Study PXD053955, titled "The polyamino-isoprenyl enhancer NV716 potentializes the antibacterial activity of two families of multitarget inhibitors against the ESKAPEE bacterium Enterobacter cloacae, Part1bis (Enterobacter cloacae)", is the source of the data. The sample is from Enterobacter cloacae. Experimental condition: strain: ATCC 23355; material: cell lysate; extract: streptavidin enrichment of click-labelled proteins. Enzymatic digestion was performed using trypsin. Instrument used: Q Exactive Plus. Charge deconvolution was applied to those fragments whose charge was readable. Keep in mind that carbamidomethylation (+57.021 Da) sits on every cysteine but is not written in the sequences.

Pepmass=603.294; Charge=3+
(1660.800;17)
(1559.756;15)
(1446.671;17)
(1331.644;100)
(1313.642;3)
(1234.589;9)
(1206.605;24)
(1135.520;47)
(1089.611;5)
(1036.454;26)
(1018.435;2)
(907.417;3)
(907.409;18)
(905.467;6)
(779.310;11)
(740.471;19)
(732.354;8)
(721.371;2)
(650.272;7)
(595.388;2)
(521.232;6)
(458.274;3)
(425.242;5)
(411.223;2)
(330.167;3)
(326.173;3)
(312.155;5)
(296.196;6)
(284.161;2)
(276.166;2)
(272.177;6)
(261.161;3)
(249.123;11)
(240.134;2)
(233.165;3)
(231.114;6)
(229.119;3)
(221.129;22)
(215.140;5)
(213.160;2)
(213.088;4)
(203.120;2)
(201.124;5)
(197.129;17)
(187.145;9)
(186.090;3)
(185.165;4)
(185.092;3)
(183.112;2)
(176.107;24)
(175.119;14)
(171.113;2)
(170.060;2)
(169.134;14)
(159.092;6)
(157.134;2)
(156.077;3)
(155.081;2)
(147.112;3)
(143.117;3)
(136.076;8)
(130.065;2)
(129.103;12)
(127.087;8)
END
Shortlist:
  FTLDPVVEKEEWCR | 99%
Calculated mass: 1806.8611 Da; Explained intensity: 70%; Cleavages seen: 12 of 13; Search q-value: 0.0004; Observed mass: 1806.860 Da; Residues whose order the peaks leave open: W12-C13
What each peak is:
175.119	y1
521.232	y3
650.272	y4
779.310	y5
907.409	y6
1036.454	y7
1135.520	y8
1234.589	y9
1331.644	y10
1446.671	y11
1559.756	y12
1660.800	y13
249.123	b2
1018.435	y7-H2O
1313.642	y10-H2O
231.114	b2-H2O
221.129	a2
169.134	int PV-CO
185.092	int DP-CO
187.145	int TL-CO
197.129	int PV
201.124	int LD-CO
213.088	int DP
215.140	int TL
229.119	int LD
296.196	int PVV
312.155	int DPV
326.173	int LDP
330.167	int TLD
411.223	int DPVV
425.242	int LDPV
159.092	imm. W